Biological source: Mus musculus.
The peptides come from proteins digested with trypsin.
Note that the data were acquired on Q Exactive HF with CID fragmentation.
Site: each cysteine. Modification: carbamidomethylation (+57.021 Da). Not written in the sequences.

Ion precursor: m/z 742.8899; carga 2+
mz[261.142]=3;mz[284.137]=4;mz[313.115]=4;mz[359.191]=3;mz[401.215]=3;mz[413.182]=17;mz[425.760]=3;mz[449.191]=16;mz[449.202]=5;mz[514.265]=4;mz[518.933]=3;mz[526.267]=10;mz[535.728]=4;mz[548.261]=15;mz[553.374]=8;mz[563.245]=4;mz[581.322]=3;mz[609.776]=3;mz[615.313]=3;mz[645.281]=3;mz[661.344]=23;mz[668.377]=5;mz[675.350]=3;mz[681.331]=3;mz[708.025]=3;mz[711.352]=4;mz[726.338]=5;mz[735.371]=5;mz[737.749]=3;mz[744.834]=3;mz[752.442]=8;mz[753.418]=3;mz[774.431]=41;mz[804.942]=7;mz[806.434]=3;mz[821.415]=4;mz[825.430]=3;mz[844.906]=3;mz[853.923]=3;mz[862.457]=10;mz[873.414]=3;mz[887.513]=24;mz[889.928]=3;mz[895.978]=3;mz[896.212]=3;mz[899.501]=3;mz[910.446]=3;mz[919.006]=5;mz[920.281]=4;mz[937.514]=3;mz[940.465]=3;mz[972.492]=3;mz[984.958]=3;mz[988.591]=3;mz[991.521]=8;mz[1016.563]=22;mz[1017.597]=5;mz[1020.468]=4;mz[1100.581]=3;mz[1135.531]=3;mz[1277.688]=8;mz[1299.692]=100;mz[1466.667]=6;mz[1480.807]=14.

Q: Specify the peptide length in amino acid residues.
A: A total of 12 residues.

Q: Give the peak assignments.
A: {"y3 +CNR": 449.19, "y4 +V": 548.26, "y5 +L": 661.34, "y6 +I": 774.43, "y7 +I": 887.51, "y8 +E": 1016.56, "y10 +PW": 1299.69, "b6": 711.35, "b8 +IL": 937.51, "int PWE": 413.18, "int PWEI": 526.27}

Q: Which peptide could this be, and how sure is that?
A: GQPWEIILVCNR
Probability: 0.99
Close rivals: n/a

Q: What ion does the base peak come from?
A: The ion y10 accounts for m/z 1299.692: the last 10 residues (PWEIILVCNR), charge 1+.